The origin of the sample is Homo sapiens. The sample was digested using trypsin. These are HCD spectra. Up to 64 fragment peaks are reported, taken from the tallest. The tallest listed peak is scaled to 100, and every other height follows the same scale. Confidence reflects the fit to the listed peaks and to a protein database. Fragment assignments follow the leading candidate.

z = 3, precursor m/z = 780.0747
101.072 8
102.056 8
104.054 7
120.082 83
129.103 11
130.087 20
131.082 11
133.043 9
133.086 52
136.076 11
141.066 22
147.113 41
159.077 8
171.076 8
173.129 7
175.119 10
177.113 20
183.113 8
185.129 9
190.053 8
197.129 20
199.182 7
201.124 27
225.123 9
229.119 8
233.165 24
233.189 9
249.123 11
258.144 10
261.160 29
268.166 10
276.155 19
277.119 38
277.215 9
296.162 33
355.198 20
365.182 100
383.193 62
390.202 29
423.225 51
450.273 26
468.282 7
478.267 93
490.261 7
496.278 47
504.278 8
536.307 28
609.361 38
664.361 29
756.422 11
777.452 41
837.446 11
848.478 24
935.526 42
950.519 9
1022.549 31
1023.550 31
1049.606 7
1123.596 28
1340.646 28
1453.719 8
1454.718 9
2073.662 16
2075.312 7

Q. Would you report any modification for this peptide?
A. Reportable modification: yes; cyclisation to pyroglutamate on the N-terminus and carbamidomethylation on C11.

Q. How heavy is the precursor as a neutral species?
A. It is 2337.202 Da, since (m/z − 1.00728) × 3 gives that value.

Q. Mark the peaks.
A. 147.113 [y1]; 276.155 [y2]; 423.225 [y3]; 536.307 [y4]; 664.361 [y5]; 777.452 [y6]; 848.478 [y7]; 935.526 [y8]; 1022.549 [y9]; 1123.596 [y10]; 1340.646 [y12]; 1453.719 [y13]; 225.123 [b2]; 296.162 [b3]; 383.193 [b4]; 496.278 [b5]; 609.361 [b6]; 756.422 [b7]; 129.103 [y1-H2O]; 130.087 [y1-NH3]; 258.144 [y2-H2O]; 365.182 [b4-H2O]; 478.267 [b5-H2O]; 197.129 [a2]; 268.166 [a3]; 355.198 [a4]; 468.282 [a5]; 131.082 [internal-AS-CO]; 141.066 [internal-AS-H2O]; 159.077 [internal-AS]; 173.129 [internal-SL-CO]; 183.113 [internal-SL-H2O]; 185.129 [internal-LA]; 201.124 [internal-SL]; 233.165 [internal-LF-CO]; 249.123 [internal-FE-CO]; 261.160 [internal-LF]; 277.119 [internal-FE]; 390.202 [internal-LFE]; 101.072 [Q immonium]; 102.056 [E immonium]; 120.082 [F immonium]; 133.043 [C(cam) immonium]; 1023.550 [y9 isotope]; 1454.718 [y13 isotope]

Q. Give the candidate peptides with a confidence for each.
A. [Gln->pyro-Glu]-QLASLLFELGC[Carbamidomethyl]TSSALQIFEK, 0.99

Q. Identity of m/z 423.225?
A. m/z 423.225: y3, the last 3 residues (FEK), charge 1+.

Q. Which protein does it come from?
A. Tetratricopeptide repeat protein 27 (TTC27, Q6P3X3), residues 445 to 465.